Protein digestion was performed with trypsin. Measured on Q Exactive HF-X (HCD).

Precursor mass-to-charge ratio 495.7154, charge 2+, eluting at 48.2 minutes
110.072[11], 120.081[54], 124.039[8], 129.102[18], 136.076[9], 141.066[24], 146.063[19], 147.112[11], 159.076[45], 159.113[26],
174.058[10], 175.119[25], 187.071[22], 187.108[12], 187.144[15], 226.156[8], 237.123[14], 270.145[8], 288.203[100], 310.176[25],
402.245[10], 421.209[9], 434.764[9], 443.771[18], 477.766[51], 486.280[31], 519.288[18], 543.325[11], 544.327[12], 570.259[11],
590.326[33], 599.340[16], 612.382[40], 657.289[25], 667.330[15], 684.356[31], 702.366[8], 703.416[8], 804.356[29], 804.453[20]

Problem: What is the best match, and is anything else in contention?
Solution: GEFSMEYK
How sure: high

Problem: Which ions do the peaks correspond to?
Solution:
120.081	Imm-F
129.102	y1-H2O
136.076	Imm-Y
147.112	y1
159.076	a2
187.071	b2
310.176	y2
421.209	y3-H2O
570.259	y4
657.289	y5
804.356	y6